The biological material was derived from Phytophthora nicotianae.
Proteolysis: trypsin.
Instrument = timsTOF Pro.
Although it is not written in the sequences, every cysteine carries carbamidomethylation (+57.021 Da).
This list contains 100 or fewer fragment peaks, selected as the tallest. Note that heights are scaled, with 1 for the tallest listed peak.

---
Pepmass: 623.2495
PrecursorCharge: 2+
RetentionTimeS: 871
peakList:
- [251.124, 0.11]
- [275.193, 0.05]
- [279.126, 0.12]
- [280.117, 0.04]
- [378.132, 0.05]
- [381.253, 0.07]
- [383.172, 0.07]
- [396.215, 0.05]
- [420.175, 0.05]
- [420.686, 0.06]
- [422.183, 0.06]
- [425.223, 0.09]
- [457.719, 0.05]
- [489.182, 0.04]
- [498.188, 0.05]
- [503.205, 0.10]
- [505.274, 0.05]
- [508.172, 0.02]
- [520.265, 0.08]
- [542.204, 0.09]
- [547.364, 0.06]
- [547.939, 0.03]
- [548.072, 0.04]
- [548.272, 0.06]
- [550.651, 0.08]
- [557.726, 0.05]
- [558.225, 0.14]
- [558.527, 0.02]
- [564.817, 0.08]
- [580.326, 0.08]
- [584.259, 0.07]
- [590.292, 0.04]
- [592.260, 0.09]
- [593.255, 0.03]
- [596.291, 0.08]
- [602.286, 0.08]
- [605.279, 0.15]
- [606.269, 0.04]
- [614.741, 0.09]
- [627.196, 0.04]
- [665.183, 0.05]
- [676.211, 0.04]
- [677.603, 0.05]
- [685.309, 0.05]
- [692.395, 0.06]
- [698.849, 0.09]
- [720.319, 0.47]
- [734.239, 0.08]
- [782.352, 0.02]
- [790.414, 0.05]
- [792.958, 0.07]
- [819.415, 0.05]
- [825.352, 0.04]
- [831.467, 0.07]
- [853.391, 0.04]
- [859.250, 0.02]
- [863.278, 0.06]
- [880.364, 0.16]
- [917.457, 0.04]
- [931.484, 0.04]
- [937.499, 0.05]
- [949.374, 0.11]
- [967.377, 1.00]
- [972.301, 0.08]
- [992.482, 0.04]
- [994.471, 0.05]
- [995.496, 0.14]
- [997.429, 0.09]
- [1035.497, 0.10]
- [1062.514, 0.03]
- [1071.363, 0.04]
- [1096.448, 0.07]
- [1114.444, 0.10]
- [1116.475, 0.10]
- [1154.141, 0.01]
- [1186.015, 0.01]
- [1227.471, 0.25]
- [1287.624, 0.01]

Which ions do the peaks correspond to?
720.319: y6, 880.364: y7, 967.377: y8, 1114.444: y9, 557.726: y9(2+), 972.301: b8, 1071.363: b9, 949.374: y8-18, 1096.448: y9-18, 508.172: b4-18, 251.124: a2, 614.741: precursor-17(2+)

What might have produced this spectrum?
- MFSCTDDDVR - probable

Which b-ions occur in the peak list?
b8 and b9.

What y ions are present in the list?
y6, y7, y8 and y9.